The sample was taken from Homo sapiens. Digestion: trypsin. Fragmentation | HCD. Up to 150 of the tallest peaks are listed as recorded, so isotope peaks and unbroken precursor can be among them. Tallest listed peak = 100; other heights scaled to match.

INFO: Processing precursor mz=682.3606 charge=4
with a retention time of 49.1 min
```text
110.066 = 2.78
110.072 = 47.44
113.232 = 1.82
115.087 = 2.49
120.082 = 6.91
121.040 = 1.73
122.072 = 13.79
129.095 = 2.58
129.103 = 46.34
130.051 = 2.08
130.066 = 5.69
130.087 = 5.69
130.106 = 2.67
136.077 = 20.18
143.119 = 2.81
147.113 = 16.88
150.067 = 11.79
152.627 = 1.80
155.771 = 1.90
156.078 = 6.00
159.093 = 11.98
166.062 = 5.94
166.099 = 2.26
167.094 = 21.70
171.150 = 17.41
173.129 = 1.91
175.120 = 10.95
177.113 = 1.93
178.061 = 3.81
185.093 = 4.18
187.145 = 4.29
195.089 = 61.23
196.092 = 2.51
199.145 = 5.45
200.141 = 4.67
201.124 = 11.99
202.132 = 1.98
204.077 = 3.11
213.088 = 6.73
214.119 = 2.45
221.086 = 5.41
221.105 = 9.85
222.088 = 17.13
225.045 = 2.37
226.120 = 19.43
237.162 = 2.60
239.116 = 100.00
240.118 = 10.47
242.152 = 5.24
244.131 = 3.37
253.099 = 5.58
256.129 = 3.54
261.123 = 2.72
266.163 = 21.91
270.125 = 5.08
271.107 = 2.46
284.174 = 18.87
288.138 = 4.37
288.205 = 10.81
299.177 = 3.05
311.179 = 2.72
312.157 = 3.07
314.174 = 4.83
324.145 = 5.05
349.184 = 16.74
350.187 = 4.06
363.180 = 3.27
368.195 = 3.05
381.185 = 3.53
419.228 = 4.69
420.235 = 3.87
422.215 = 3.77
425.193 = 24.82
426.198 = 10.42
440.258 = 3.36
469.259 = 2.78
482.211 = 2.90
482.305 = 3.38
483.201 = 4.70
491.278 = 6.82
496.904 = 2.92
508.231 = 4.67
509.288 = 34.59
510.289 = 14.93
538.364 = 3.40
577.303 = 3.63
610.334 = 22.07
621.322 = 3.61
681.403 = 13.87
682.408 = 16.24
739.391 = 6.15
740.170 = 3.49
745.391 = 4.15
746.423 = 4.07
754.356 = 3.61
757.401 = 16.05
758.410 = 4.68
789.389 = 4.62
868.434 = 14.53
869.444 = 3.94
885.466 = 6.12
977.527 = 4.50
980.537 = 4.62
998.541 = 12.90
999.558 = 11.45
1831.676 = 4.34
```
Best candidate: THWTLDKYGIQADAKLQFTPQHK (90%)
Monoisotopic mass: 2725.3976 Da; Cleavages seen: 10 of 22; Organism: Homo sapiens; Order taken from the database: T1-H2, T4-D6, K7-K15, P20-Q21
Assignments: 239.12 (b2), 110.07 (imm. H), 129.10 (y1-H2O), 509.29 (y4), 425.19 (b3), 610.33 (y5), 266.16 (y2-H2O), 136.08 (imm. Y), 226.12 (internal PQ), 284.17 (y2), 147.11 (y1), 757.40 (y6), 510.29 (y4 isotope), 868.43 (y7-NH3), 998.54 (y8), 159.09 (imm. W), 240.12 (b2 isotope), 426.20 (b3 isotope), 221.11 (b2-H2O), 120.08 (imm. F), 491.28 (y4-H2O), 739.39 (y6-H2O), 885.47 (y7), 130.09 (y1-NH3), 242.15 (internal IQ), 270.13 (internal WT-H2O), 324.15 (internal HW), 758.41 (y6 isotope), 200.14 (internal AK), 508.23 (b4-H2O), 980.54 (y8-H2O), 288.14 (internal WT), 869.44 (y7-NH3 isotope), 621.32 (b5-H2O), 754.36 (b6), 244.13 (internal DK), 363.18 (internal PQH)